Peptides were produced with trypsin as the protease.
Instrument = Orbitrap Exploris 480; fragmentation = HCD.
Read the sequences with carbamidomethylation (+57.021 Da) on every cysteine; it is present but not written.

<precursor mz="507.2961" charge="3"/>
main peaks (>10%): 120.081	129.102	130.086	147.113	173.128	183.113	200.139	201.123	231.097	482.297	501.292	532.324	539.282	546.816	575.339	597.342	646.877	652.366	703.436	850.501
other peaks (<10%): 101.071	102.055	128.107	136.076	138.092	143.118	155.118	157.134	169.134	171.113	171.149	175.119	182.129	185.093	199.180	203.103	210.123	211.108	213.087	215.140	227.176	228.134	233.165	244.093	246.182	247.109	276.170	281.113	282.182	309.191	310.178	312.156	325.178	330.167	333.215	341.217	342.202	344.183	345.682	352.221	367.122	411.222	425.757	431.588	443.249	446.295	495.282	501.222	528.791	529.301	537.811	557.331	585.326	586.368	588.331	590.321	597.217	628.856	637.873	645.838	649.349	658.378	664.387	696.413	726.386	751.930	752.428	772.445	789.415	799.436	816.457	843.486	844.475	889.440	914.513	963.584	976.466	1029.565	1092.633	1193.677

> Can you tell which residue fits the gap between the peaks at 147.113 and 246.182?
The difference is 99.069, which corresponds to valine (V), residue mass 99.068.

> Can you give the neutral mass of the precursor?
Applying (m/z − 1.00728) × 3 yields 1518.866 Da.

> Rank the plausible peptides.
QVVTELFKEISVK - firm

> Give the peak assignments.
| m/z | ion |
|---|---|
| 101.071 | a1 |
| 102.055 | imm E |
| 120.081 | imm F |
| 129.102 | y1-H2O |
| 130.086 | y1-NH3 |
| 147.113 | y1 |
| 173.128 | int. VT-CO |
| 183.113 | int. VT-H2O |
| 200.139 | a2 |
| 201.123 | int. VT |
| 203.103 | int. TE-CO |
| 210.123 | b2-H2O |
| 211.108 | b2-NH3 |
| 213.087 | int. TE-H2O |
| 215.140 | y4-NH3++ |
| 228.134 | b2 |
| 231.097 | int. TE |
| 246.182 | y2 |
| 276.170 | int. FK |
| 309.191 | b3-H2O |
| 310.178 | b3-NH3 |
| 312.156 | int. VTE-H2O |
| 330.167 | int. VTE |
| 333.215 | y3 |
| 344.183 | int. TEL |
| 352.221 | y6++ |
| 411.222 | b4-NH3 |
| 425.757 | y7++ |
| 431.588 | y11+++ |
| 443.249 | int. VTEL |
| 446.295 | y4 |
| 482.297 | y8++ |
| 501.292 | prec-H2O+++ |
| 528.791 | b9-H2O++ |
| 537.811 | y9-H2O++ |
| 539.282 | b5-H2O |
| 546.816 | y9++ |
| 557.331 | y5-H2O |
| 575.339 | y5 |
| 585.326 | b10-H2O++ |
| 588.331 | y10-H2O++ |
| 597.342 | y10++ |
| 628.856 | b11-H2O++ |
| 637.873 | y11-H2O++ |
| 646.877 | y11++ |
| 652.366 | b6-H2O |
| 696.413 | y12++ |
| 703.436 | y6 |
| 799.436 | b7-H2O |
| 850.501 | y7 |
| 963.584 | y8 |
| 1092.633 | y9 |
| 1193.677 | y10 |